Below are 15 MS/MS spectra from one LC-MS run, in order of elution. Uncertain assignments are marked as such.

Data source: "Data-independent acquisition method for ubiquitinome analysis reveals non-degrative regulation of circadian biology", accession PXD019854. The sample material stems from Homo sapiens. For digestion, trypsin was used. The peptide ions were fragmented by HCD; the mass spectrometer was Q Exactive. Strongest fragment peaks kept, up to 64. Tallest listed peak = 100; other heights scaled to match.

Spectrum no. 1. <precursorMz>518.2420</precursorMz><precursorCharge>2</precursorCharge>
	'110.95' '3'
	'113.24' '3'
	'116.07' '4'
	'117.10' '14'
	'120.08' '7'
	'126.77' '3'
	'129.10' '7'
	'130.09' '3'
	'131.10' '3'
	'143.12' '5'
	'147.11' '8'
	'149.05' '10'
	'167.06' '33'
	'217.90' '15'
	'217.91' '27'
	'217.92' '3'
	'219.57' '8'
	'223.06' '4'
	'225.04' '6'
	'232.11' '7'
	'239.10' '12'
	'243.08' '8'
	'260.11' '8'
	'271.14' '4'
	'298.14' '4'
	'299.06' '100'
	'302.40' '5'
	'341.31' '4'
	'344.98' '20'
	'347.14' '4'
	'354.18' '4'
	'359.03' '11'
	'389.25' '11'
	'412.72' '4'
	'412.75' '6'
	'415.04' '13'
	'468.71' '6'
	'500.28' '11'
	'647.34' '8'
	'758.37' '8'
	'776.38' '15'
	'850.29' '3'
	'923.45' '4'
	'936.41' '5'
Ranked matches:
1) VC[Carbamidomethyl]EEEK[GG]K | 95%
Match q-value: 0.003
Protein match: Insulin-like growth factor 1 receptor (IGF1R, P08069)
Residues: 331-337
Observed mass: 1034.469 Da
Residues whose order the peaks leave open: none
Ions assigned: y1-H2O at 129.10 | y1-NH3 at 130.09 | y1 at 147.11 | a2 at 232.11 | b2 at 260.11 | y2 at 389.25 | y6²⁺ at 468.71 | y3-H2O at 500.28 | y4 at 647.34 | y5-H2O at 758.37 | y5 at 776.38 | y6 at 936.41

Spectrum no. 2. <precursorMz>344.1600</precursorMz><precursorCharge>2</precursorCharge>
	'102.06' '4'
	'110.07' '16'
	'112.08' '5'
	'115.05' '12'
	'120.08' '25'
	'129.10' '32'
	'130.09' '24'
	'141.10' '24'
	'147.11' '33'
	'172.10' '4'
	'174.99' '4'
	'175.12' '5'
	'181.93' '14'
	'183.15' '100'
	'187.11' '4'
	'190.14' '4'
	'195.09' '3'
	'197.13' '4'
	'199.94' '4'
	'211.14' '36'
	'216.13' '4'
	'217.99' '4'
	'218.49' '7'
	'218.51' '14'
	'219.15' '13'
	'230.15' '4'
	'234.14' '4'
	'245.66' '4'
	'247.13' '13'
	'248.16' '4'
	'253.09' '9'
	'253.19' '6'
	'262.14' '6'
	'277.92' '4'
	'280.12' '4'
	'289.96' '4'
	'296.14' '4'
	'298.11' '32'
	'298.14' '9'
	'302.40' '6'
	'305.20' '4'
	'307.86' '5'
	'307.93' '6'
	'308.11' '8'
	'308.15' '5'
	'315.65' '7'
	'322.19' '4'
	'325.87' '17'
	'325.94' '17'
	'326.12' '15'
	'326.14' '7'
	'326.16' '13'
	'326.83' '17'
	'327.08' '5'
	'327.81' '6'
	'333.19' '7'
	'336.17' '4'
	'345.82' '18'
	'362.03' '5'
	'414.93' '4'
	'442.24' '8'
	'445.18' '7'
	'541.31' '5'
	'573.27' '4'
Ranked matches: no confident match
Observed mass: 686.305 Da

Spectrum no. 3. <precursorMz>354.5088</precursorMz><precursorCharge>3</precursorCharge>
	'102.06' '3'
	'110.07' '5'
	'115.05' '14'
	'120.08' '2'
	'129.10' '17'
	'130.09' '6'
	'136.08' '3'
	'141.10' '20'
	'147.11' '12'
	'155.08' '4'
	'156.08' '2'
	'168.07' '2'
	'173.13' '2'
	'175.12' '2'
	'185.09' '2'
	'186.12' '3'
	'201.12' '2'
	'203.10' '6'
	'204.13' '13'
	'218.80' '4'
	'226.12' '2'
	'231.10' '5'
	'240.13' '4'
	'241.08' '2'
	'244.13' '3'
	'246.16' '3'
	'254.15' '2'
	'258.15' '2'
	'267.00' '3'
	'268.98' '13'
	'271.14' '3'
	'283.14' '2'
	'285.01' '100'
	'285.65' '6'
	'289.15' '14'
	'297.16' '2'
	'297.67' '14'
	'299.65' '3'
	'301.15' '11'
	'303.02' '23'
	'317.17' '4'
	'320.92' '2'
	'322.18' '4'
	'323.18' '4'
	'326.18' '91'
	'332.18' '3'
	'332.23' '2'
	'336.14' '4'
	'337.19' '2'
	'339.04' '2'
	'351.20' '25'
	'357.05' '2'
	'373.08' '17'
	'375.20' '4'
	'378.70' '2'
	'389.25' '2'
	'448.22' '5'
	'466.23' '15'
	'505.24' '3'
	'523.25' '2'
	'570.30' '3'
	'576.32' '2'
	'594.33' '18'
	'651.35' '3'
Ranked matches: unknown
Observed mass: 1060.505 Da

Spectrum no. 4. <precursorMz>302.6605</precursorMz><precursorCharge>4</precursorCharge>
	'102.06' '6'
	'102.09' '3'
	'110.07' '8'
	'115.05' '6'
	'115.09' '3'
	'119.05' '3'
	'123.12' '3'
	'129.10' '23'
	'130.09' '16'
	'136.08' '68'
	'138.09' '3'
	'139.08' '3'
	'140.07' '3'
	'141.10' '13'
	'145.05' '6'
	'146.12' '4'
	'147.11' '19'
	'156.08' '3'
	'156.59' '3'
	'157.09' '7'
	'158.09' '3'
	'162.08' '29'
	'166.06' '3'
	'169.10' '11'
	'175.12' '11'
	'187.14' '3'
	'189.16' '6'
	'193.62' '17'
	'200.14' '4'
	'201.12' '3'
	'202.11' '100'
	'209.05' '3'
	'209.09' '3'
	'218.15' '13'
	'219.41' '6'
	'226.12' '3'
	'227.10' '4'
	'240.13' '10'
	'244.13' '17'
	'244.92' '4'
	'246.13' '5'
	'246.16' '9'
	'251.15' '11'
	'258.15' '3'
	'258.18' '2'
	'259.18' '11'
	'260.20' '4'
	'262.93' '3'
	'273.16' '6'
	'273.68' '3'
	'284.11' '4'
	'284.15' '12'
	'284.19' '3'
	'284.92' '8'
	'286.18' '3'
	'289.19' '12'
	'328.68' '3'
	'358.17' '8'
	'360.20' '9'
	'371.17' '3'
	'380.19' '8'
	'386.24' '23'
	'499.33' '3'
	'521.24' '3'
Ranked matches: none found
Observed mass: 1206.613 Da

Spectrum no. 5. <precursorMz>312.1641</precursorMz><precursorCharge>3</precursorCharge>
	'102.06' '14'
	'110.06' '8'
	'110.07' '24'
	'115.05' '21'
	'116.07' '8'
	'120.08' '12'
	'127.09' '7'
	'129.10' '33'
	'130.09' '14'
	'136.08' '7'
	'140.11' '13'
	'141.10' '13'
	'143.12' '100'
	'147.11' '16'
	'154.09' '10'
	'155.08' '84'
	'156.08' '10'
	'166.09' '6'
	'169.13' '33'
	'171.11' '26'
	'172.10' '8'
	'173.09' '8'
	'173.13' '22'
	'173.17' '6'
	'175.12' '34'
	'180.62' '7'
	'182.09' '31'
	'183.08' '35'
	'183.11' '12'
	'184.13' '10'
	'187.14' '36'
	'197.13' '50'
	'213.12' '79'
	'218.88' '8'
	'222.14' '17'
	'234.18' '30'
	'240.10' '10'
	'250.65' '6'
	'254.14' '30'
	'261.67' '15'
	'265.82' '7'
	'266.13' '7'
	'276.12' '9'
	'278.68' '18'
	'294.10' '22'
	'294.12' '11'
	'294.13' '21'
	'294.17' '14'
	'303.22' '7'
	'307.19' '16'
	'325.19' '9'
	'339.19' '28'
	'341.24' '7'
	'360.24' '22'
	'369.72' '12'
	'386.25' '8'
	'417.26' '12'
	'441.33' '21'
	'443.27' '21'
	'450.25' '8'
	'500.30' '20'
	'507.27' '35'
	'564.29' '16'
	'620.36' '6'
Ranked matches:
1) EAGLM[Oxidation]K[GG]R | 55%
Observed mass: 933.470 Da
Ions assigned: a1 at 102.06 | a2 at 173.09 | y1 at 175.12 | b2-H2O at 183.08 | b3-H2O at 240.10 | y4-CH4SO²⁺ at 307.19 | y4²⁺ at 339.19 | y2 at 417.26 | y3-CH4SO at 500.30 | y3 at 564.29

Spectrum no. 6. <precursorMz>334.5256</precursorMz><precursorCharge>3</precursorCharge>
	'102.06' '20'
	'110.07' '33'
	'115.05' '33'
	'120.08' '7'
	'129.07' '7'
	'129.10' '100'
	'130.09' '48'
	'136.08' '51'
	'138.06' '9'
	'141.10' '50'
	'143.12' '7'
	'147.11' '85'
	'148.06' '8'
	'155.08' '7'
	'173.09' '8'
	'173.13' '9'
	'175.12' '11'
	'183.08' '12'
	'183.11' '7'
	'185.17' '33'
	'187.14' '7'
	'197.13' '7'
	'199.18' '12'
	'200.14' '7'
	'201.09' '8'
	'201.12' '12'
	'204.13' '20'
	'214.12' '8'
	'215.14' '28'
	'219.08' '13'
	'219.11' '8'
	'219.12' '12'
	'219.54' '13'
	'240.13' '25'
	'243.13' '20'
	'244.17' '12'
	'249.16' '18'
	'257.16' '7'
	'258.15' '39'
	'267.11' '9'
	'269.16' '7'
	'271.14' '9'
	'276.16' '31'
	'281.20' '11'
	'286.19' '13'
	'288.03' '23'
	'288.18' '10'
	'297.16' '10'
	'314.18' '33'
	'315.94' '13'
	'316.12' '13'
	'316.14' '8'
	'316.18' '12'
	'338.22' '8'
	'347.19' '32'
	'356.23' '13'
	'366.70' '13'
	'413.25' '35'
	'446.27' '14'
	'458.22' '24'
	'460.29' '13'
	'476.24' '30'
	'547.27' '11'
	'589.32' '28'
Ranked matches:
1) K[GG]AVIEAEK | 95%
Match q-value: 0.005
Protein match: Erlin-1 (ERLIN1, O75477)
Residues: 215-222
Observed mass: 1000.555 Da
Residues whose order the peaks leave open: K1-A2
Ions assigned: Imm-E at 102.06 | y1-H2O at 129.10 | y1-NH3 at 130.09 | y1 at 147.11 | y2-H2O at 258.15 | y2 at 276.16 | a2 at 286.19 | b2-NH3 at 297.16 | b2 at 314.18 | y3 at 347.19 | b3 at 413.25 | y4-H2O at 458.22 | y4 at 476.24 | y5 at 589.32

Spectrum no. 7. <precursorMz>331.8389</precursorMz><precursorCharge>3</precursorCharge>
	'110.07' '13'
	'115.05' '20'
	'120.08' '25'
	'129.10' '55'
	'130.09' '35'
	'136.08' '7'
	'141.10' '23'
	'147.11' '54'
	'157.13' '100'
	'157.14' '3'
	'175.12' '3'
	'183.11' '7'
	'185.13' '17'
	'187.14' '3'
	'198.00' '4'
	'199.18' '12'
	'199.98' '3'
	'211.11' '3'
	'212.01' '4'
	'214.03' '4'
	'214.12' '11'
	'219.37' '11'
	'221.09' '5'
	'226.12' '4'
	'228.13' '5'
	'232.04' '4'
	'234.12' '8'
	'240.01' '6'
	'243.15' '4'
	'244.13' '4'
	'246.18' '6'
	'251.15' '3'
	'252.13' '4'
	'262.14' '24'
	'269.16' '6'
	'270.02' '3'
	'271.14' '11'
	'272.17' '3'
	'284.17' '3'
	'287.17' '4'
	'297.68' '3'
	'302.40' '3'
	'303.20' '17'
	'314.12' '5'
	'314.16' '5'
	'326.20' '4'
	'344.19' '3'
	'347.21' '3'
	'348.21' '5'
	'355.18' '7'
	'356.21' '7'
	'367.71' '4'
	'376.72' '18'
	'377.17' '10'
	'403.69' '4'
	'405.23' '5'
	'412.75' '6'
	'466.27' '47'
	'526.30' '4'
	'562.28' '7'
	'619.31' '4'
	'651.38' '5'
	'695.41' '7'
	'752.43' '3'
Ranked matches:
1) LNFK[GG]DDK | 90%
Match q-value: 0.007
Observed mass: 992.495 Da
Residues whose order the peaks leave open: L1-N2
Ions assigned: Imm-F at 120.08 | y1-H2O at 129.10 | y1-NH3 at 130.09 | y1 at 147.11 | b2-NH3 at 211.11 | b2 at 228.13 | y2-H2O at 244.13 | y2 at 262.14 | a3 at 347.21 | y3 at 377.17 | y4 at 619.31

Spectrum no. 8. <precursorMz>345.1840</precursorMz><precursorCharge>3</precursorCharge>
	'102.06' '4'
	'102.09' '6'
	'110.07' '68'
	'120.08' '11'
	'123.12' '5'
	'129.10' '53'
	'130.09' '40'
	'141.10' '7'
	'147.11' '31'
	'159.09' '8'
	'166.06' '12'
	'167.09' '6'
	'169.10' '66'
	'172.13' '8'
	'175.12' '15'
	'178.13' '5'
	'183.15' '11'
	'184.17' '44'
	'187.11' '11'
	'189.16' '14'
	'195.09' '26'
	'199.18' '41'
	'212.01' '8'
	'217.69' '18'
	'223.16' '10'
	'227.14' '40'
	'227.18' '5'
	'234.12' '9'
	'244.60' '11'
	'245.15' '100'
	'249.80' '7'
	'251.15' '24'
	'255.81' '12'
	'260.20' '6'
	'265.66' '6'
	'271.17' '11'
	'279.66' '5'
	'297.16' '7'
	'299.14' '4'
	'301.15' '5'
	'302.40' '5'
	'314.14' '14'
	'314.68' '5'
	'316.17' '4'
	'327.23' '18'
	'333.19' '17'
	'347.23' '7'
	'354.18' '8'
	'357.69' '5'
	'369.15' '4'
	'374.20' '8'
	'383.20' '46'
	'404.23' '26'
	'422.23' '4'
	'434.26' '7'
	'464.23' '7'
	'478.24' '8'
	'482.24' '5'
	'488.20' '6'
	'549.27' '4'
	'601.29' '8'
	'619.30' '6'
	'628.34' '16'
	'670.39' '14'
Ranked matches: unassigned
Observed mass: 1032.530 Da

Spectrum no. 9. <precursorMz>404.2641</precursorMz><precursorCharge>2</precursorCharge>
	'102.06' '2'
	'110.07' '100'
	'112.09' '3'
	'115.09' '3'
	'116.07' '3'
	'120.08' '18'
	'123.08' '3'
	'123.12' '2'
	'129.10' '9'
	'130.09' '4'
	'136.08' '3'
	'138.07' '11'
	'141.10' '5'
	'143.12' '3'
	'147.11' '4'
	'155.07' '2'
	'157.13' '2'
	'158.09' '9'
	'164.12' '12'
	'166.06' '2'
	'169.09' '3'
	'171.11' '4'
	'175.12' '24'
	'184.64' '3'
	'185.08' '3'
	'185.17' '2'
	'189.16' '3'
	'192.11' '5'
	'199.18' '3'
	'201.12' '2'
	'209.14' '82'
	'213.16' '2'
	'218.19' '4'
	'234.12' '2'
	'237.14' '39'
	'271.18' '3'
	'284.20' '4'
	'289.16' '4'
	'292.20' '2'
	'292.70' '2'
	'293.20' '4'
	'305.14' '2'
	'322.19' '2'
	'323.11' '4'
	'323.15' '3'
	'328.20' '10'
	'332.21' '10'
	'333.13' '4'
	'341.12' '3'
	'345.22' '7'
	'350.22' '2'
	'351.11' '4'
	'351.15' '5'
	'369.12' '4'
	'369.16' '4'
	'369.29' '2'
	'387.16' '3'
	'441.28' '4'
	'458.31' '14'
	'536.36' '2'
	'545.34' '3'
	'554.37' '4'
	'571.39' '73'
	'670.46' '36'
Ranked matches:
1) HVLLGLR | 80%
Observed mass: 806.514 Da
Ions assigned: Imm-H at 110.07 | Imm-R-NH3 at 112.09 | int LG-CO at 143.12 | y1-NH3 at 158.09 | int LG at 171.11 | y1 at 175.12 | int VL-CO at 185.17 | a2 at 209.14 | int VL at 213.16 | b2 at 237.14 | y2-NH3 at 271.18 | int LLG at 284.20 | y3-NH3 at 328.20 | b3-H2O at 332.21 | y3 at 345.22 | b3 at 350.22 | y4-NH3 at 441.28 | y4 at 458.31 | y5-NH3 at 554.37 | y5 at 571.39 | y6 at 670.46

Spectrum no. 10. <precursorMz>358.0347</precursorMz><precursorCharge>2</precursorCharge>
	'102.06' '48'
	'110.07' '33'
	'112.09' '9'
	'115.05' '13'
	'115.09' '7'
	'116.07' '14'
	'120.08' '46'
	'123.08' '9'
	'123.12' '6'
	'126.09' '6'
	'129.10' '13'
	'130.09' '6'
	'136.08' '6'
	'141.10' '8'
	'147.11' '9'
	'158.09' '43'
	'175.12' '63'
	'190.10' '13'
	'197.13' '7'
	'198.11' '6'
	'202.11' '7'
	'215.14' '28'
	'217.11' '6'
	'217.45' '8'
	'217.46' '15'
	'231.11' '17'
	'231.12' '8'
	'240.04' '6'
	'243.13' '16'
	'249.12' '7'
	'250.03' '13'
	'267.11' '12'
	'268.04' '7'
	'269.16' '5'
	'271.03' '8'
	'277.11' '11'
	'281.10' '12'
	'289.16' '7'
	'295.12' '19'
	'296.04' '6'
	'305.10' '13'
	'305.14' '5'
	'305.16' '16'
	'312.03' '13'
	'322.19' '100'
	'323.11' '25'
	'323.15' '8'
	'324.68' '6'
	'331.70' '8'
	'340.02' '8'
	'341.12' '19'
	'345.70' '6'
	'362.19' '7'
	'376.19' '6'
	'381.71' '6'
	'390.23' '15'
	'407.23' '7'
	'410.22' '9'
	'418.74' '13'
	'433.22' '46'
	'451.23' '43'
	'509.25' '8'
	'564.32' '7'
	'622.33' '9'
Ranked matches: no reliable match
Observed mass: 714.055 Da

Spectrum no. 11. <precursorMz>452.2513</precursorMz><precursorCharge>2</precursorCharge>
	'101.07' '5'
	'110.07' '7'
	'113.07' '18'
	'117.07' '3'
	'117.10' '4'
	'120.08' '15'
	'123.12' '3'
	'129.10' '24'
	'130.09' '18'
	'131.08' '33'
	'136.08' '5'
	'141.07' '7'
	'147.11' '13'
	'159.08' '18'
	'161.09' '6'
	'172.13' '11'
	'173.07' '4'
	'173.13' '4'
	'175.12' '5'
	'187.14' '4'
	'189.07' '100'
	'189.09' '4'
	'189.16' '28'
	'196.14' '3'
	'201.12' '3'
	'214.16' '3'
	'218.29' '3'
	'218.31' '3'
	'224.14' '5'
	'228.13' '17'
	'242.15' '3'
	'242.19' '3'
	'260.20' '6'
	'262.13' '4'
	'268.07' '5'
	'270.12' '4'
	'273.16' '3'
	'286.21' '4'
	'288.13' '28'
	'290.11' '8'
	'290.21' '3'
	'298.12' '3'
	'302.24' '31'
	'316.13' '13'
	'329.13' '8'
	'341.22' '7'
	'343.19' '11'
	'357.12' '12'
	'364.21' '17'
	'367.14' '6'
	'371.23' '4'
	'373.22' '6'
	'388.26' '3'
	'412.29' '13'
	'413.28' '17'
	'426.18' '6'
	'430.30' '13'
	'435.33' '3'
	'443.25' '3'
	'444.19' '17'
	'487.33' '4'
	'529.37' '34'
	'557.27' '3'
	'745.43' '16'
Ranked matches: none found
Observed mass: 902.488 Da

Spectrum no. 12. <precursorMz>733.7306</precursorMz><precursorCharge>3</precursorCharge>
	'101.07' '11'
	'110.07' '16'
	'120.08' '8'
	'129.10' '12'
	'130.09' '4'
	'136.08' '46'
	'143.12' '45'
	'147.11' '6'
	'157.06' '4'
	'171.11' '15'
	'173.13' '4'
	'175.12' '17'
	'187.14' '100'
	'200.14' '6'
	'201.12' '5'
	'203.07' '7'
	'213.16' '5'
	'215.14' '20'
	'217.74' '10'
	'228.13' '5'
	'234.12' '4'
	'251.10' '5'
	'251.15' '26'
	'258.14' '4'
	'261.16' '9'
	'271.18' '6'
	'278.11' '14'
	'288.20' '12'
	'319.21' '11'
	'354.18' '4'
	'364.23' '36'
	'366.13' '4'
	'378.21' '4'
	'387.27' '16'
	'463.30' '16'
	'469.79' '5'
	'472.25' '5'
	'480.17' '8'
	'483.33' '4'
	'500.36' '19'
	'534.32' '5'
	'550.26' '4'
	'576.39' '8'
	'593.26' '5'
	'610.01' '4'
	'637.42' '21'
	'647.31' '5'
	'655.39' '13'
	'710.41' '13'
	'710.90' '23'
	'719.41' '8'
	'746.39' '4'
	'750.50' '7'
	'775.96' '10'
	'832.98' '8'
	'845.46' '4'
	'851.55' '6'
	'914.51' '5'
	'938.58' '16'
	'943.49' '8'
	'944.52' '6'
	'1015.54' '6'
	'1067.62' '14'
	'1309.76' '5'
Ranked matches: unknown
Observed mass: 2198.170 Da

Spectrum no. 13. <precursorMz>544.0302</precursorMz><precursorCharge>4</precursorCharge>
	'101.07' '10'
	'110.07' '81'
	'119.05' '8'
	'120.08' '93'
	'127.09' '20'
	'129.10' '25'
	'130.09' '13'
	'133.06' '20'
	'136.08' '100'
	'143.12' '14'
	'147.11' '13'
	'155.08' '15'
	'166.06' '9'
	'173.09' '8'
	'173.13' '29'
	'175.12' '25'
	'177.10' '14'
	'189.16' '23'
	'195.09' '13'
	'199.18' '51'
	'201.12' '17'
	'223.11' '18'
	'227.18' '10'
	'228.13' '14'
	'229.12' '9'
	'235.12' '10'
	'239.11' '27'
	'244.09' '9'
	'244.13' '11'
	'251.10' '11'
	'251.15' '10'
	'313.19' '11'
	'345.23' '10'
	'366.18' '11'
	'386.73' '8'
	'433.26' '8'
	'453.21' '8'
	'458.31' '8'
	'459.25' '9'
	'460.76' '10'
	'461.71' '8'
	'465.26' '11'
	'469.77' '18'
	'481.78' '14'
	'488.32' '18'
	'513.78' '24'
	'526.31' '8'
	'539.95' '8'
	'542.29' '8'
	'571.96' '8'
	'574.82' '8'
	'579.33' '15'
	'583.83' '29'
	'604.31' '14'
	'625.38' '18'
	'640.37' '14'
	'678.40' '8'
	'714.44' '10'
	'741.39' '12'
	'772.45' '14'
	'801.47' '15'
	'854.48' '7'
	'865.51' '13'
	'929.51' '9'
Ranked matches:
1) EASK[GG]GIDQFGPPM[Oxidation]IIHFR | 45%
2) LLFSAGYWDNSIQVMSLTK | 10%
More than one peptide fits the precursor and some of the fragments.
Observed mass: 2172.092 Da
Ions assigned, assuming the first: Imm-Q at 101.07 | Imm-H at 110.07 | Imm-F at 120.08 | a2 at 173.09 | y1 at 175.12 | y7-CH4SO²⁺ at 433.26 | y3 at 459.25 | y7²⁺ at 465.26 | y8-CH4SO²⁺ at 481.78 | y8²⁺ at 513.78 | y9²⁺ at 542.29 | y7-CH4SO at 865.51 | y7 at 929.51

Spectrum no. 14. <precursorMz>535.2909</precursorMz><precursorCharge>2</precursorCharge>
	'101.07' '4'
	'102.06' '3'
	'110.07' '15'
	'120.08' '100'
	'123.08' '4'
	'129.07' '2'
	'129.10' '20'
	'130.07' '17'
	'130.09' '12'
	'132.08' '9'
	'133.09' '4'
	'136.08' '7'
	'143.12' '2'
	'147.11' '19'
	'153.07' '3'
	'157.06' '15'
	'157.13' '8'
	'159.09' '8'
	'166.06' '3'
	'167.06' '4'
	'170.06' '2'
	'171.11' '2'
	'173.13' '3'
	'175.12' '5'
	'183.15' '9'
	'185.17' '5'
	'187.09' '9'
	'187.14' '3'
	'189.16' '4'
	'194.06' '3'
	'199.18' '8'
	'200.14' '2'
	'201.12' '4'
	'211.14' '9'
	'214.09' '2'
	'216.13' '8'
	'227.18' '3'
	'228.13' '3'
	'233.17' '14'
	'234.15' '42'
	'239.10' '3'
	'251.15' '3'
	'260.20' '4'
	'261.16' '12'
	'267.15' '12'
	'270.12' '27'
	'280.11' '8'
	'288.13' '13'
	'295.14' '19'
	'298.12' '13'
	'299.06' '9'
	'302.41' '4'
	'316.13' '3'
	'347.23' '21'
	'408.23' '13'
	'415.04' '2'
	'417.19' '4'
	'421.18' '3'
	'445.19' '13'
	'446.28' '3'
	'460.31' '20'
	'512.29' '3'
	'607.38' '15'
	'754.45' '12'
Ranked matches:
1) EWFFLISK | 50%
2) EWFFLLSK | 50%
The sequence fits with Ile and with Leu.
Observed mass: 1068.567 Da
Ions assigned, assuming the first: a1 at 102.06 | Imm-F at 120.08 | y1-H2O at 129.10 | y1-NH3 at 130.09 | y1 at 147.11 | Imm-W at 159.09 | int IS-CO at 173.13 | int LI-CO at 199.18 | int IS at 201.12 | y2-H2O at 216.13 | int LI at 227.18 | int FL-CO at 233.17 | y2 at 234.15 | int FL at 261.16 | int FF-CO at 267.15 | a2 at 288.13 | int FF at 295.14 | b2-H2O at 298.12 | b2 at 316.13 | y3 at 347.23 | int FFL at 408.23 | b3-H2O at 445.19 | y4 at 460.31 | y5 at 607.38 | y6 at 754.45

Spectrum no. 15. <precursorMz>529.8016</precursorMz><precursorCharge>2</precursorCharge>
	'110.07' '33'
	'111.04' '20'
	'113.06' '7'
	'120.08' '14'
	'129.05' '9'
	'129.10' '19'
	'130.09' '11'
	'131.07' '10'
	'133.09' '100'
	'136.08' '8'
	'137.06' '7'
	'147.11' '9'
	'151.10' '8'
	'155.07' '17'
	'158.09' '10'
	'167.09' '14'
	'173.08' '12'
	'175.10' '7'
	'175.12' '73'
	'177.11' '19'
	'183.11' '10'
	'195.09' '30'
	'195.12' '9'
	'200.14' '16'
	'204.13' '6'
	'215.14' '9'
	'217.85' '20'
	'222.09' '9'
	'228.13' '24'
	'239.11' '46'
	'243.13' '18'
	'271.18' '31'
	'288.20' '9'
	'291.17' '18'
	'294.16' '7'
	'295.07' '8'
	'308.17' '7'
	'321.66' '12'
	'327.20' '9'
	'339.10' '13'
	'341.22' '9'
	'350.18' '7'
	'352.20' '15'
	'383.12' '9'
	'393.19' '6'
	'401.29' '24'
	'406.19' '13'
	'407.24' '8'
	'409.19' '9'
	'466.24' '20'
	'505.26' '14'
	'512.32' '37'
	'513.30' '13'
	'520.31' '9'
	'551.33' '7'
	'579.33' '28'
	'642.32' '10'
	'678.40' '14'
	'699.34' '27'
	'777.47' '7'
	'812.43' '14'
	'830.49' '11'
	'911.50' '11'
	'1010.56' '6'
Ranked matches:
1) KAALEK[GG]ER | 50%
Observed mass: 1057.589 Da
Ions assigned: y1-NH3 at 158.09 | y1 at 175.12 | b2-NH3 at 183.11 | b2 at 200.14 | b3 at 271.18 | b5 at 513.30